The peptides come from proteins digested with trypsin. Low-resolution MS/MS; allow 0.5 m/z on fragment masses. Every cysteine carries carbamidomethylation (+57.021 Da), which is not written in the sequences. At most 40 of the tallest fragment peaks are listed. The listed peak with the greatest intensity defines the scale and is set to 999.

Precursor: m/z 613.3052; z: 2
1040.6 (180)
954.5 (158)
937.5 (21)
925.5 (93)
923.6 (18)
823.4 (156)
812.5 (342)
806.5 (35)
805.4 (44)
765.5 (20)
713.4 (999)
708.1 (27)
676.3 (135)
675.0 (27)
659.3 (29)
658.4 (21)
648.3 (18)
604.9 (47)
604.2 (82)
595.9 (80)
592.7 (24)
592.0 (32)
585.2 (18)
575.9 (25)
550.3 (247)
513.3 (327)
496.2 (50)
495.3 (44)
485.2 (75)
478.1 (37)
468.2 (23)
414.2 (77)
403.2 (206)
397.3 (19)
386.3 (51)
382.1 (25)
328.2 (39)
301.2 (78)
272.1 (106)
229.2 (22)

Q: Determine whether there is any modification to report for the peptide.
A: Modifications to report: none.

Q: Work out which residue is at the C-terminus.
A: R = arginine.

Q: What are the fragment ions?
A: 272.1 [y2], 403.2 [y3], 550.3 [y4], 713.4 [y5], 812.5 [y6], 925.5 [y7], 1040.6 [y8], 301.2 [b3], 414.2 [b4], 513.3 [b5], 676.3 [b6], 823.4 [b7], 954.5 [b8], 575.9 [y9-H2O(2+)], 495.3 [b5-H2O], 496.2 [b5-NH3], 658.4 [b6-H2O], 659.3 [b6-NH3], 805.4 [b7-H2O], 937.5 [b8-NH3], 485.2 [a5], 604.2 [precursor-H2O(2+)]

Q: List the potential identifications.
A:
  GQDLVYFMPR (confident)